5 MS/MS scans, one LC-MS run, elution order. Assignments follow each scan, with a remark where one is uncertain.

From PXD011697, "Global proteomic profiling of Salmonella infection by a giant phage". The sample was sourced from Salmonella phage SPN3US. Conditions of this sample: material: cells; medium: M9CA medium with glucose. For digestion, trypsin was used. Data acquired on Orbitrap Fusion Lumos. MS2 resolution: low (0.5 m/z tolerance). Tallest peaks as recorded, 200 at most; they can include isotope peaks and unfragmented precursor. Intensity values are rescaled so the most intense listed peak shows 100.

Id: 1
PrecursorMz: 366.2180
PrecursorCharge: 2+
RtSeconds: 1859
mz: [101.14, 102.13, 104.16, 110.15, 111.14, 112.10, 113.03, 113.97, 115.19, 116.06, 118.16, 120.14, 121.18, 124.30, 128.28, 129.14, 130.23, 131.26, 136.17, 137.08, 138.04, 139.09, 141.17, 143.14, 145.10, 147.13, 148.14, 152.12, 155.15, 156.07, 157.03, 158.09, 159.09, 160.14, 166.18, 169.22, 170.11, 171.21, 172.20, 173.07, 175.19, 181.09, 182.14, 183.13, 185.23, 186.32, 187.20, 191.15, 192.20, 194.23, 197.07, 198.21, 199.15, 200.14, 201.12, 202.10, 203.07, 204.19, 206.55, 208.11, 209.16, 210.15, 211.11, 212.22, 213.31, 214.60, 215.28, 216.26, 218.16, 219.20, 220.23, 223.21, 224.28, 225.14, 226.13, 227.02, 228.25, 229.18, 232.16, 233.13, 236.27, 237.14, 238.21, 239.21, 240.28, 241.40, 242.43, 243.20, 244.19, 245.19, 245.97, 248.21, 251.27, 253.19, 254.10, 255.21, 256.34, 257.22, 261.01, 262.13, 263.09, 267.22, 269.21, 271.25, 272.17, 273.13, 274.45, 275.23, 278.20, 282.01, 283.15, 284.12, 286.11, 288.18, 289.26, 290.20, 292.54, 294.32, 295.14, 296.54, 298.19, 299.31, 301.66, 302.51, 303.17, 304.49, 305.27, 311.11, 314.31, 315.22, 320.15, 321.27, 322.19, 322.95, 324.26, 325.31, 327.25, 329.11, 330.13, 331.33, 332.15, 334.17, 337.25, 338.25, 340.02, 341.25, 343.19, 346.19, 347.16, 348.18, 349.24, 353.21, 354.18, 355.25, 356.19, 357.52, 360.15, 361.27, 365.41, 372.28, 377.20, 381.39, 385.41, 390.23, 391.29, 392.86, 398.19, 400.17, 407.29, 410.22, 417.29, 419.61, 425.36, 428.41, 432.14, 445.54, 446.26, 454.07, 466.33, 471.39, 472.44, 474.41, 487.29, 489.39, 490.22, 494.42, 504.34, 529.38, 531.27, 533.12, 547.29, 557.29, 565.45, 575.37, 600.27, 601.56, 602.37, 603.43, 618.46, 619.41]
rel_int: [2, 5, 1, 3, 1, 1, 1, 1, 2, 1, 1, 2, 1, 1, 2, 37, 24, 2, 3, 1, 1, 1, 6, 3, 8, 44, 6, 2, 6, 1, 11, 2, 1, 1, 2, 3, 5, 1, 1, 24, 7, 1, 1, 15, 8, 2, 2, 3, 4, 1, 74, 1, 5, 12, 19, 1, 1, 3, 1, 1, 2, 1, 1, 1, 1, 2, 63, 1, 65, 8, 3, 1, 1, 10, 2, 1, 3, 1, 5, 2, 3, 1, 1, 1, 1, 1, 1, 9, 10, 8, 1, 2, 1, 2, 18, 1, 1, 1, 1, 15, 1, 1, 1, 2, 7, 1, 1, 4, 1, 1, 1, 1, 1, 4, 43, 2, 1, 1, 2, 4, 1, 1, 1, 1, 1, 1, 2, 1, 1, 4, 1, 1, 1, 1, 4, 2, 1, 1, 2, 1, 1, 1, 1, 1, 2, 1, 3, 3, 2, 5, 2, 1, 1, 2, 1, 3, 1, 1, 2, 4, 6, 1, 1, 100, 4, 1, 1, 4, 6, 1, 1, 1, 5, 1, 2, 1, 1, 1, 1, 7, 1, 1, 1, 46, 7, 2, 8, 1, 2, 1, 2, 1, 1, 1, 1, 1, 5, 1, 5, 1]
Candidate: ELVTAAK
Confidence: almost certain, 99%
PTMs: none
Monoisotopic mass: 730.4225 Da
Intensity explained: 48%
What each peak is: 147.13 = y1 +K; 218.16 = y2 +A; 289.26 = y3 +A; 390.23 = y4 +T; 489.39 = y5 +V; 602.37 = y6 +L; 243.20 = b2 +EL; 129.14 = y1-H2O; 200.14 = y2-H2O; 201.12 = y2-NH3; 271.25 = y3-H2O; 272.17 = y3-NH3; 372.28 = y4-H2O; 225.14 = b2-H2O; 324.26 = b3-H2O; 425.36 = b4-H2O; 102.13 = a1; 215.28 = a2; 391.29 = y4 13C; 490.22 = y5 13C; 603.43 = y6 13C

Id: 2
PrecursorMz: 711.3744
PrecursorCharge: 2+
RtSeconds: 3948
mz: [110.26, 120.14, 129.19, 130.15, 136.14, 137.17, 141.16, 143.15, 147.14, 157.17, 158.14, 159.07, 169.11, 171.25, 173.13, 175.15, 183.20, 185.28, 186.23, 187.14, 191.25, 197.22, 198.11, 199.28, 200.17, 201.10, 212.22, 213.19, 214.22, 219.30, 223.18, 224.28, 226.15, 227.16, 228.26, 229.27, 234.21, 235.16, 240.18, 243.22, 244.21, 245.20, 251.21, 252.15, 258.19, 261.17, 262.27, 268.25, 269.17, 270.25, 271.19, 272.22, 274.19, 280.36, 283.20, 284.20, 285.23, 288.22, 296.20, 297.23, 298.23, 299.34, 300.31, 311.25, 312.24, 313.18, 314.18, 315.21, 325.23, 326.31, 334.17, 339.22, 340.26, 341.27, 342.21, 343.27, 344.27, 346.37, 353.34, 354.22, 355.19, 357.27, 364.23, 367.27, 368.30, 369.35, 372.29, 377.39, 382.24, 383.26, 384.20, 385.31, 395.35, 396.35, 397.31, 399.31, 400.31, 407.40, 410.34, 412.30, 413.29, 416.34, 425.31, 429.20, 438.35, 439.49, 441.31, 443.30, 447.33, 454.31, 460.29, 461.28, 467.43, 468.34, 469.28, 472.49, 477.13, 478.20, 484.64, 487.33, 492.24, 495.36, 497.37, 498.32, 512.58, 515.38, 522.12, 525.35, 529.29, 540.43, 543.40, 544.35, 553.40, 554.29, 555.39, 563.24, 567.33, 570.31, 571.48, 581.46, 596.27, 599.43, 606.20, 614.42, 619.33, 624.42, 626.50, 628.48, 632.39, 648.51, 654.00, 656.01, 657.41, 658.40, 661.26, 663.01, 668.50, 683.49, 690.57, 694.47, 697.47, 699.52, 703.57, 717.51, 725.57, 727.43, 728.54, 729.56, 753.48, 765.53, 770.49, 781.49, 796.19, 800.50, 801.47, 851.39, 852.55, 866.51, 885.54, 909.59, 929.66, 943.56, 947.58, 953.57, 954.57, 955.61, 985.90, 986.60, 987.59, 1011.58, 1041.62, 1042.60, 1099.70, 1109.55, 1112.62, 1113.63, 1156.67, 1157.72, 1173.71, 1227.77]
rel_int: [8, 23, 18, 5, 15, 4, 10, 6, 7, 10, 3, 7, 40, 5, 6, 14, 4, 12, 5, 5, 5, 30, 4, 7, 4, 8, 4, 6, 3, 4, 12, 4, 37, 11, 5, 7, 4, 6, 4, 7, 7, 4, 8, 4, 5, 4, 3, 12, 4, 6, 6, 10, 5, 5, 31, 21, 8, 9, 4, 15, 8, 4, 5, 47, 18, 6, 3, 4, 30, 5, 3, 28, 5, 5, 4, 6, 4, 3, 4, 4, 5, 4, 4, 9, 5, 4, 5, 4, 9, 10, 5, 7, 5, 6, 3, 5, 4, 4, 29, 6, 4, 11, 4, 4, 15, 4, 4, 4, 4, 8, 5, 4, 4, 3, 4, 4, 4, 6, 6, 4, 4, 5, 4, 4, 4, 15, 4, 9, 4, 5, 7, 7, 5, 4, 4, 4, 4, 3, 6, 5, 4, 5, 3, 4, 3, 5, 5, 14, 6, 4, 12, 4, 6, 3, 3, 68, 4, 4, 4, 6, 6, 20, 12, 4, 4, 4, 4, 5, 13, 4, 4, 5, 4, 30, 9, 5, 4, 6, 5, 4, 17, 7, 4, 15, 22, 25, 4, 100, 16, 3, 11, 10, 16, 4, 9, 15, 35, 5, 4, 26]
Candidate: FYASPEALSLAPR
Confidence: highly likely, 90%
PTMs: none
Monoisotopic mass: 1420.7351 Da
Intensity explained: 13%
What each peak is: 175.15 = y1 +R; 272.22 = y2 +P; 343.27 = y3 +A; 543.40 = y5 +SL; 727.43 = y7 +AL; 953.57 = y9 +PE; 311.25 = b2 +FY; 382.24 = b3 +A; 469.28 = b4 +S; 157.17 = y1-H2O; 325.23 = y3-H2O; 438.35 = y4-H2O; 525.35 = y5-H2O; 283.20 = a2; 354.22 = a3; 136.14 = Y immonium; 439.49 = y4-H2O 13C

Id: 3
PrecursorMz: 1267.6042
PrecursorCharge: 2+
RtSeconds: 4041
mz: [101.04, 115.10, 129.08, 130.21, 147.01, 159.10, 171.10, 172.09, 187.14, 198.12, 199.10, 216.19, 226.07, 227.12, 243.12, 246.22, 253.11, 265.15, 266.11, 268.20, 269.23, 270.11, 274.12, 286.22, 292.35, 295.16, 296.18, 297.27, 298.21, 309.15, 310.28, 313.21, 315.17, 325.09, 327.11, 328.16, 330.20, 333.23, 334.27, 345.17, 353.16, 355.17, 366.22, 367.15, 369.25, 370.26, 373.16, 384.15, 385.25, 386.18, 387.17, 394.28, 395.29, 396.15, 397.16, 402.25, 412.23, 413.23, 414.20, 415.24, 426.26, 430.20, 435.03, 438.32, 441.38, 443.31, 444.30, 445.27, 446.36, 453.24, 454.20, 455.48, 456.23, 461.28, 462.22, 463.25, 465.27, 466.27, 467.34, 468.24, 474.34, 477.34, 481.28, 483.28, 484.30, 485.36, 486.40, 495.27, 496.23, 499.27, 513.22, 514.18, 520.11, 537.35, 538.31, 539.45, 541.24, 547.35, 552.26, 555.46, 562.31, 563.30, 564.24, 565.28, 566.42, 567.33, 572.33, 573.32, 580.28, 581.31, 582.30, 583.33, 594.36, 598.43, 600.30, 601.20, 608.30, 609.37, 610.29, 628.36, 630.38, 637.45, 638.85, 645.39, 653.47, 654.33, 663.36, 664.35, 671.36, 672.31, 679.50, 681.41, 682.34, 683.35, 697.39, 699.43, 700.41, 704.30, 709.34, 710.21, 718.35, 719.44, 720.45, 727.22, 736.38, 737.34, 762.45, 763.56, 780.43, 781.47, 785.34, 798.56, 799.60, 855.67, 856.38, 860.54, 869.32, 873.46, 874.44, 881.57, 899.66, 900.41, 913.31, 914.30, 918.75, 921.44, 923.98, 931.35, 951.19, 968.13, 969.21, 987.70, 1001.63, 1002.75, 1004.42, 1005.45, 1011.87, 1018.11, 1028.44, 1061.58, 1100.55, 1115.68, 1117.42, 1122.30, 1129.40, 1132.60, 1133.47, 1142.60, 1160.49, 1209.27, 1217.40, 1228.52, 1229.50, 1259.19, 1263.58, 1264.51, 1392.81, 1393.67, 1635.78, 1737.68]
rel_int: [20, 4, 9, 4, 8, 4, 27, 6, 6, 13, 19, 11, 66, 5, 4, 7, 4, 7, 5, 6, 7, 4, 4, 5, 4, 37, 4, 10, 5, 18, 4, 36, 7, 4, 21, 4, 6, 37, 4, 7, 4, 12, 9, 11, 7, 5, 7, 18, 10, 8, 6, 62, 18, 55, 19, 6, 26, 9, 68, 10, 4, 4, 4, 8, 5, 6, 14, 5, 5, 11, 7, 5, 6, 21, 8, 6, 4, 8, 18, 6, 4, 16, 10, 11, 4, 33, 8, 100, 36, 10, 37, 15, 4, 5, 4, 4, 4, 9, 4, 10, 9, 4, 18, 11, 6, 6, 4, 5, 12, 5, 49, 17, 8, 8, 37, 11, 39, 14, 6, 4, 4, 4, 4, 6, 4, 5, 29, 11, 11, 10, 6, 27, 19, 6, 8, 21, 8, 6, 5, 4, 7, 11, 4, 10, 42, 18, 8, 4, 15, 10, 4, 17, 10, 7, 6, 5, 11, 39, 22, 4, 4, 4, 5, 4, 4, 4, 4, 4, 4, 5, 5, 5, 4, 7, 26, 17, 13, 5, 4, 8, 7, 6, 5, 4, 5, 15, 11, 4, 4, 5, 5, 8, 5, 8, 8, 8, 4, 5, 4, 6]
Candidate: TPQSVSVVTNEEMQMHQFQSVK
Confidence: almost certain, 99%
PTMs: none
Monoisotopic mass: 2533.1941 Da
Intensity explained: 46%
What each peak is: 147.01 = y1 +K; 246.22 = y2 +V; 333.23 = y3 +S; 461.28 = y4 +Q; 608.30 = y5 +F; 736.38 = y6 +Q; 873.46 = y7 +H; 1004.42 = y8 +M; 1132.60 = y9 +Q; 1263.58 = y10 +M; 1635.78 = y13 +NEE; 199.10 = b2 +TP; 327.11 = b3 +Q; 414.20 = b4 +S; 513.22 = b5 +V; 600.30 = b6 +S; 699.43 = b7 +V; 798.56 = b8 +V; 1142.60 = b11 +TNE; 129.08 = y1-H2O; 315.17 = y3-H2O; 443.31 = y4-H2O; 444.30 = y4-NH3; 718.35 = y6-H2O; 719.44 = y6-NH3; 856.38 = y7-NH3; 309.15 = b3-H2O; 396.15 = b4-H2O; 495.27 = b5-H2O; 582.30 = b6-H2O; 681.41 = b7-H2O; 780.43 = b8-H2O; 881.57 = b9-H2O; 171.10 = a2; 485.36 = a5; 572.33 = a6; 671.36 = a7; 415.24 = b4 13C; 445.27 = y4-NH3 13C; 462.22 = y4 13C; 496.23 = b5-H2O 13C; 514.18 = b5 13C; 601.20 = b6 13C; 609.37 = y5 13C; 700.41 = b7 13C; 720.45 = y6-NH3 13C; 737.34 = y6 13C; 799.60 = b8 13C; 874.44 = y7 13C; 1005.45 = y8 13C; 1133.47 = y9 13C; 1264.51 = y10 13C

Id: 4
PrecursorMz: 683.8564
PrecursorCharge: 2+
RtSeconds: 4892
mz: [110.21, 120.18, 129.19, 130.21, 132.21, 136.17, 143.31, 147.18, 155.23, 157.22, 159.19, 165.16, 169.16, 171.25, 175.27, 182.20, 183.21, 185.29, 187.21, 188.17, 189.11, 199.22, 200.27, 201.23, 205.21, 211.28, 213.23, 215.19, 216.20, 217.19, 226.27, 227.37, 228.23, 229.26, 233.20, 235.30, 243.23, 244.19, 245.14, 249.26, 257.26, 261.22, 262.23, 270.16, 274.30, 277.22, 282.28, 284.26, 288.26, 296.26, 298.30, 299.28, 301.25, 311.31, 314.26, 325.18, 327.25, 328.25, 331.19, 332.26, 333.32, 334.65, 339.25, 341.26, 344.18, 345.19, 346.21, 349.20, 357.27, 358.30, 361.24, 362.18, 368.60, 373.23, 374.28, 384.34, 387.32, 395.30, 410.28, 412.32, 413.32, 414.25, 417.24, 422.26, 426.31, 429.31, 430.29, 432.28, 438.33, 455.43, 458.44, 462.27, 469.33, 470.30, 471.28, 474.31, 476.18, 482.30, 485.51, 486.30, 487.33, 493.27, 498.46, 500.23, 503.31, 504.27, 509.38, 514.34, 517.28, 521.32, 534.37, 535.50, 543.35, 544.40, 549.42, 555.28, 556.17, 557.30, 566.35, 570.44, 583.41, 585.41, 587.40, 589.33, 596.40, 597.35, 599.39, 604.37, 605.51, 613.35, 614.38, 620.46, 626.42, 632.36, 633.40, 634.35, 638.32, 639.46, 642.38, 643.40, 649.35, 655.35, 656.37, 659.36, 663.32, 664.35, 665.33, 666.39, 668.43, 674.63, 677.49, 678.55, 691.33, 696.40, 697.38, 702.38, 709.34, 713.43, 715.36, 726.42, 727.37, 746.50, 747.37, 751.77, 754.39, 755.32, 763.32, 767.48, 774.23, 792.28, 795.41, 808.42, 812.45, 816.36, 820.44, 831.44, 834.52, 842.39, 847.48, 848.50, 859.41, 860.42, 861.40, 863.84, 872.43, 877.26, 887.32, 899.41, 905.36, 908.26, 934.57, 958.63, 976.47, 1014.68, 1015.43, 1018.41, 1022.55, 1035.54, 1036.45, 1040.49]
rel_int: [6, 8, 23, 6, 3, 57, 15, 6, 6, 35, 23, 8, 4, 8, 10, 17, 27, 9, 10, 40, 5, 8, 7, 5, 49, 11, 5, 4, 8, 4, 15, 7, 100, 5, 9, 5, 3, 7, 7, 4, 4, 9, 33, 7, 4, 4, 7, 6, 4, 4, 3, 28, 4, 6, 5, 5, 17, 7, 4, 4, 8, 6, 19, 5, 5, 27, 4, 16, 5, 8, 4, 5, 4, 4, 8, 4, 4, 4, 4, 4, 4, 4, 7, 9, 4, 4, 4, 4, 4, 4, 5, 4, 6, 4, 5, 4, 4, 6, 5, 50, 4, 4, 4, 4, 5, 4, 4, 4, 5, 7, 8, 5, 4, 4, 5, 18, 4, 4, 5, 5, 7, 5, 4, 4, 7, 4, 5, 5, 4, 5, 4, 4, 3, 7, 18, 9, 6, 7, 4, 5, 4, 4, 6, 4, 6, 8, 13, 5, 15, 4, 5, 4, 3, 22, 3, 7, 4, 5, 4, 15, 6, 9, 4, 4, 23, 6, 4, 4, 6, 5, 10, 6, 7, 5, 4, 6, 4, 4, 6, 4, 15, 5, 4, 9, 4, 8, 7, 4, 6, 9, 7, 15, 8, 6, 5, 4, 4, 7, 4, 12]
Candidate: GVAVPQIM[Oxidation]PLYY
Confidence: about even, 55%
Competing matches: GVSVPQIMPLYY - about even, 45%
The fragments do not clearly separate these candidates.
What each peak is, assuming the first: 182.20 = y1 +Y; 345.19 = y2 +Y; 555.28 = y4 +PL; 702.38 = y5 +M[Oxidation]; 1040.49 = y8 +PQI; 157.22 = b2 +GV; 228.23 = b3 +A; 327.25 = b4 +V; 665.33 = b7 +PQI; 165.16 = y1-NH3; 534.37 = b6-H2O; 795.41 = b8-NH3; 129.19 = a2; 299.28 = a4; 136.17 = Y immonium; 556.17 = y4 13C; 666.39 = b7 13C

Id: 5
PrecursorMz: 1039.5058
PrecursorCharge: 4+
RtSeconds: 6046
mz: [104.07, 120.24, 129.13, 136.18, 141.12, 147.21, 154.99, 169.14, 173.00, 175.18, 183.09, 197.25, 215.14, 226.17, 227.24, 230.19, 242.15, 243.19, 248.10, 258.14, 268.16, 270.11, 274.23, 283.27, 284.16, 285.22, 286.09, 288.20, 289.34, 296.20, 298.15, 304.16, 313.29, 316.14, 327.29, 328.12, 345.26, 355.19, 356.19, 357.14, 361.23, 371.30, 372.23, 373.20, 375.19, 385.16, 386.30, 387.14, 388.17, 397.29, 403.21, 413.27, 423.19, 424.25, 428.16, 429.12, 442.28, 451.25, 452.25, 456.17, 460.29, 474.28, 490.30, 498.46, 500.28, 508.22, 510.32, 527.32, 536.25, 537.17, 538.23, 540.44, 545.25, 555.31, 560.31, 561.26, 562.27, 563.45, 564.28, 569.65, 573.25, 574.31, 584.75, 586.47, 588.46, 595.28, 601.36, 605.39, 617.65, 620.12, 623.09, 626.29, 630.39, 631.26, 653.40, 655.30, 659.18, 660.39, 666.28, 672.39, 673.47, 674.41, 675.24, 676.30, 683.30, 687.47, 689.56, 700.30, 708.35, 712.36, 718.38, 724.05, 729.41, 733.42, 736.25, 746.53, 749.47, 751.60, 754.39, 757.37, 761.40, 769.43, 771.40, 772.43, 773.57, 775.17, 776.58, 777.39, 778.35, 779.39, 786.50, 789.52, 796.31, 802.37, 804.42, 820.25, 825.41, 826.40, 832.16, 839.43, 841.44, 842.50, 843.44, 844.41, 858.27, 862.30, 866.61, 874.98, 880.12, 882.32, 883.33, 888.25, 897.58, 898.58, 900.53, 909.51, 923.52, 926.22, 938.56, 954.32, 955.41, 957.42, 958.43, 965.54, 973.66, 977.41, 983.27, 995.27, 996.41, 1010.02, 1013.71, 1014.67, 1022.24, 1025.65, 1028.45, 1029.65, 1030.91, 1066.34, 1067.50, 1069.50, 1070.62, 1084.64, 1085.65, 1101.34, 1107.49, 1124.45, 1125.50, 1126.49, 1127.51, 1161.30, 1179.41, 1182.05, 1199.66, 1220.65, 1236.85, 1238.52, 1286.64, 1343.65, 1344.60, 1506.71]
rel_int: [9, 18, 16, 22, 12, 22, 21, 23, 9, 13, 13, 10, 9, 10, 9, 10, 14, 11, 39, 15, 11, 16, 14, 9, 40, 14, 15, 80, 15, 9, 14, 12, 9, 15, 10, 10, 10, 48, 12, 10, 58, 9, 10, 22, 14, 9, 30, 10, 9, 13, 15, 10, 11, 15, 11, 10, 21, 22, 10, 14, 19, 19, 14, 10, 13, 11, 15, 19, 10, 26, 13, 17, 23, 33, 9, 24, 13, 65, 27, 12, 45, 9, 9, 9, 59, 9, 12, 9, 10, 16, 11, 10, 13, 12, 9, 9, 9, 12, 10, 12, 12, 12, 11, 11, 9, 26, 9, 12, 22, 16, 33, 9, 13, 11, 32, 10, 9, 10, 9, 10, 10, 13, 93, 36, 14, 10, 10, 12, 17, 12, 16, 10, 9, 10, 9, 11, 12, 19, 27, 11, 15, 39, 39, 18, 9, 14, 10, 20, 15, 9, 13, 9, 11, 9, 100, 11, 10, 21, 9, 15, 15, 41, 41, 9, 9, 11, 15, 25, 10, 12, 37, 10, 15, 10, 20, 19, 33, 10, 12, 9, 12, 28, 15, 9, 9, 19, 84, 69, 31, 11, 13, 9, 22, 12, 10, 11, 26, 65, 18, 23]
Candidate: LRGEPSEGMLC[Carbamidomethyl]SFSELGISDDHSGIIELPADAPLGTDIR
Confidence: highly likely, 90%
PTMs: carbamidomethylation on C11
Monoisotopic mass: 4153.9936 Da
Intensity explained: 20%
What each peak is: 175.18 = y1 +R; 288.20 = y2 +I; 403.21 = y3 +D; 561.26 = y5 +GT; 674.41 = y6 +L; 771.40 = y7 +P; 842.50 = y8 +A; 1028.45 = y10 +AD; 1125.50 = y11 +P; 563.45 = y11++; 456.17 = b4; 826.40 = b8; 754.39 = y7-NH3; 1220.65 = y12-H2O; 242.15 = a2; 270.11 = b2 or y2-H2O; 385.16 = y3-H2O or b7++; 536.25 = b5-NH3 or b10++; 957.42 = b9 or y9; 104.07 = M immonium; 772.43 = y7 13C; 1126.49 = y11 13C